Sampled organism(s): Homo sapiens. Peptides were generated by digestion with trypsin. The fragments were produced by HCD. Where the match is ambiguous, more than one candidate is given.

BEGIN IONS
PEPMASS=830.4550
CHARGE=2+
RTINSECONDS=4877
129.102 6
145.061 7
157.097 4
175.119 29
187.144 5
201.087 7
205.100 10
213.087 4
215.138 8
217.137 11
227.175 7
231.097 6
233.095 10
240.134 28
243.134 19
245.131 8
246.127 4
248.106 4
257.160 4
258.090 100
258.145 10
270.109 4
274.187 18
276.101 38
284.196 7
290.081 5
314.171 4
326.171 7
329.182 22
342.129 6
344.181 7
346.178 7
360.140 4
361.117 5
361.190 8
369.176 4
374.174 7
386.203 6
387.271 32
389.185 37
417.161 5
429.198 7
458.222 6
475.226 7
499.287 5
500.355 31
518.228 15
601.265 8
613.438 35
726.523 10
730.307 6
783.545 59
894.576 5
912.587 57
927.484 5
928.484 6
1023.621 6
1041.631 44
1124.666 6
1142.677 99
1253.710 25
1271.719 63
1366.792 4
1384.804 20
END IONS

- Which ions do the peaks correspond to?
  145.061 → b1
175.119 → y1
213.087 → internal ET-H2O
215.138 → internal LE-CO
217.137 → internal ML-CO
227.175 → internal IL
231.097 → internal ET
243.134 → internal LE
245.131 → internal ML
248.106 → a2
257.160 → y2-NH3
258.090 → b2-H2O
274.187 → y2
276.101 → b2
284.196 → internal GIL
326.171 → internal LET-H2O
342.129 → internal ETE-H2O
344.181 → internal LET
360.140 → internal ETE
361.190 → a3
374.174 → internal MLE
387.271 → y3
389.185 → b3
417.161 → internal TEEG
429.198 → internal EEGI
500.355 → y4
518.228 → b4
601.265 → b5-H2O
613.438 → y5
726.523 → y6
730.307 → b6-H2O
783.545 → y7
894.576 → y8-H2O
912.587 → y8
1023.621 → y9-H2O
1041.631 → y9
1124.666 → y10-H2O
1142.677 → y10
1253.710 → y11-H2O
1271.719 → y11
1366.792 → y12-H2O
1384.804 → y12

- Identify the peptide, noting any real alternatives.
  (+43.01)-TMLETEEGILLLVR
ID confidence: 0.99

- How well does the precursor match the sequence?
  m/z calculated: 830.4529. Resulting error: +2.5 ppm.

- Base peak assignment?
  m/z: 258.090 | Ion: b2-H2O | Description: the first 2 residues (TM), charge 1+ after loss of water

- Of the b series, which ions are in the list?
  b1, b2, b3 and b4.